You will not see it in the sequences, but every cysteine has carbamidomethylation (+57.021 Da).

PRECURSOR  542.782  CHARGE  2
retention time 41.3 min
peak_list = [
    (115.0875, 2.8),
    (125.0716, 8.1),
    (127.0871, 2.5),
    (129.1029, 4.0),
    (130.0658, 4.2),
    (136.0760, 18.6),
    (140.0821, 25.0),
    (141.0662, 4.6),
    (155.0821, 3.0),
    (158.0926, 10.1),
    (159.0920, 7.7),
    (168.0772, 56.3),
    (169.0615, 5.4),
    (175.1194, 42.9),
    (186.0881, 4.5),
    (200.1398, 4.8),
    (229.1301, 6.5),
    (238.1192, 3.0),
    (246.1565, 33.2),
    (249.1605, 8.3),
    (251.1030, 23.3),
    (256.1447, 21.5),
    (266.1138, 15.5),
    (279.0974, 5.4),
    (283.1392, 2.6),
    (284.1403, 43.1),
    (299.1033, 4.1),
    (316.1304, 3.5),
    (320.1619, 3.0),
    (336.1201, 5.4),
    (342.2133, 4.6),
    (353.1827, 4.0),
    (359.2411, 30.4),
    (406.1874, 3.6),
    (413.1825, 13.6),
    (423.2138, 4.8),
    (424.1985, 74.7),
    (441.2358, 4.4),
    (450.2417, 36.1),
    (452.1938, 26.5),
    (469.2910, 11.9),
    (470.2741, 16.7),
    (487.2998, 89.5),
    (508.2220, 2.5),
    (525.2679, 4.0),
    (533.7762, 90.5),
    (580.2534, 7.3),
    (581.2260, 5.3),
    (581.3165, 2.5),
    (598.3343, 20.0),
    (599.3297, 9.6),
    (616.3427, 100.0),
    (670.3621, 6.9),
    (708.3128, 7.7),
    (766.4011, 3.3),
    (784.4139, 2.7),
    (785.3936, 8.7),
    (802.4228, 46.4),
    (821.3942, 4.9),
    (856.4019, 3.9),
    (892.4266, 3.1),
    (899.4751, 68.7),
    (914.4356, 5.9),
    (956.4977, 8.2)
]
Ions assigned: 175.1194: y1, 246.1565: y2, 359.2411: y3, 487.2998: y4, 616.3427: y5, 802.4228: y6, 899.4751: y7, 450.2417: y7(2+), 956.4977: y8, 186.0881: b2, 283.1392: b3, 229.1301: y2-NH3, 342.2133: y3-NH3, 469.2910: y4-H2O, 470.2741: y4-NH3, 598.3343: y5-H2O, 784.4139: y6-H2O, 785.3936: y6-NH3, 441.2358: y7-H2O(2+), 168.0772: b2-H2O, 169.0615: b2-NH3, 266.1138: b3-NH3, 452.1938: b4-NH3, 580.2534: b5-H2O, 708.3128: b6-H2O, 821.3942: b7-H2O, 892.4266: b8-H2O, 158.0926: a2, 533.7762: prec-H2O(2+), 127.0871: GP-CO internal, 155.0821: GP internal, 256.1447: PW-CO internal, 284.1403: PW internal, 316.1304: WE internal, 413.1825: PWE internal, 159.0920: immonium W
Proposed peptide: QGPWEQLAR
Confidence: 99%
Next best: -
PTMs: none | Calculated monoisotopic mass: 1083.5461 Da | Protein match: Protein phosphatase 1 regulatory subunit 15A (PPP1R15A, O75807) | Protein positions: 579-587 | Taxon: Homo sapiens | Observed mass: 1083.549 Da | Order not shown by the fragments: none

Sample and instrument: The sample under study is from Homo sapiens. Digestion of the proteins employed trypsin. Fragmented using HCD.